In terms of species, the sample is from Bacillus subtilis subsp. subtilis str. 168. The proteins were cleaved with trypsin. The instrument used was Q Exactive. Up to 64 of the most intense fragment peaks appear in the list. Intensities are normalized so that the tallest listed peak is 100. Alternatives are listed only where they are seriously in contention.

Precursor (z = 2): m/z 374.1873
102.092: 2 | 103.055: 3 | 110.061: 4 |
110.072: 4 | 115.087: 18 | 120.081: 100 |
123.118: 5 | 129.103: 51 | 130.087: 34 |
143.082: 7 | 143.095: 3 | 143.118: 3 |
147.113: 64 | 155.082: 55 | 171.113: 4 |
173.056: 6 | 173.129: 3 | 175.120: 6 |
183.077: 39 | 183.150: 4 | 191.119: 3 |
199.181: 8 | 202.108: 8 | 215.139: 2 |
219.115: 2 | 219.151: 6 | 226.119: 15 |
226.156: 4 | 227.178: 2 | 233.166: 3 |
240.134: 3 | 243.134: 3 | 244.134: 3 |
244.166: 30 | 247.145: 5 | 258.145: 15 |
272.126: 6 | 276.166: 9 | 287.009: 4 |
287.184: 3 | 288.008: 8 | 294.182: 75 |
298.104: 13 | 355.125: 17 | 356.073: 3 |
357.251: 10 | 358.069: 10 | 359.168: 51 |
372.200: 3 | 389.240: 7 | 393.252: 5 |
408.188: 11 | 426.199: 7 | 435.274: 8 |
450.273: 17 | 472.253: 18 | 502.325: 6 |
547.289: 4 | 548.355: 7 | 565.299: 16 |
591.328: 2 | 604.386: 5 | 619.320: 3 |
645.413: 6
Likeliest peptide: [Gln->pyro-Glu]-QADGVFK
Est. probability: 0.99
Formula: C34H50N8O11
Monoisotopic mass: 746.3599 Da
Bonds covered: 5 of 6
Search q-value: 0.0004
Taxon: Bacillus subtilis
Peaks accounted for:
120.08 → immonium F
129.10 → y1-H2O+
130.09 → y1-NH3+
147.11 → y1+
155.08 → a2+
173.06 → int. DG
183.08 → b2+
219.15 → int. VF-CO
247.15 → int. VF
272.13 → int. DGV
294.18 → y2+
298.10 → b3+
355.13 → b4+
393.25 → y3+
450.27 → y4+
547.29 → y5-H2O+
565.30 → y5+